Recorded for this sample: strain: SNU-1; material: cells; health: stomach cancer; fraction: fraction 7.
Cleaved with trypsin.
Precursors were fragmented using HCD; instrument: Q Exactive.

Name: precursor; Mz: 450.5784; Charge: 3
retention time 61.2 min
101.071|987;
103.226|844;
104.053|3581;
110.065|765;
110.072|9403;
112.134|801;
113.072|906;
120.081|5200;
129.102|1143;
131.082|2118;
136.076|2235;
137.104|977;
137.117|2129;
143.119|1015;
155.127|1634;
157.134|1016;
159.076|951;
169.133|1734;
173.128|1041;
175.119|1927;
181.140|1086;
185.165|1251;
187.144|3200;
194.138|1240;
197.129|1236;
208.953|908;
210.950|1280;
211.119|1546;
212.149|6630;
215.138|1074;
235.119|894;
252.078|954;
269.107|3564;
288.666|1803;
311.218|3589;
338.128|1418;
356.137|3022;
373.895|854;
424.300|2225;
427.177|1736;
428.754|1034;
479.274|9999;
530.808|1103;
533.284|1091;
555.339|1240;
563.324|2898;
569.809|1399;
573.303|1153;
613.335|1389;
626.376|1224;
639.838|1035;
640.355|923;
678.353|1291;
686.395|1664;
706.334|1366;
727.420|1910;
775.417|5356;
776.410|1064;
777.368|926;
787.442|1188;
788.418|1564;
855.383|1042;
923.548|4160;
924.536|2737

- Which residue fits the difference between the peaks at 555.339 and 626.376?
  That is a gap of 71.037, so it matches alanine (A) (residue mass 71.037).

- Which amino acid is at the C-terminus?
  It is lysine (K).

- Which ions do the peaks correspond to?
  [(155.127, "y1"), (212.149, "y2"), (311.218, "y3"), (424.300, "y4"), (555.339, "y5"), (626.376, "y6"), (727.420, "y7"), (923.548, "y9"), (530.808, "y10^2"), (639.838, "y12^2"), (159.076, "b2"), (427.177, "b4"), (137.117, "y1-H2O"), (194.138, "y2-H2O"), (706.334, "b7-H2O"), (777.368, "b8-H2O"), (131.082, "a2"), (338.128, "internal SMH-H2O"), (356.137, "internal SMH"), (613.335, "internal PVTAML"), (104.053, "imm(M)"), (110.072, "imm(H)")]

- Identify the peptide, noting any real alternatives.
  ASMHPVTAMLVGK(+8) (firm, 99%)

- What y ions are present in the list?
  y1, y2, y3, y4, y5, y6, y7, y9, y10 and y12.

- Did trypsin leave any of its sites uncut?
  No site was missed.

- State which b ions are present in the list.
  b2 and b4.

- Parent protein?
  Leukotriene A-4 hydrolase (LTA4H, P09960), residues 594 to 606.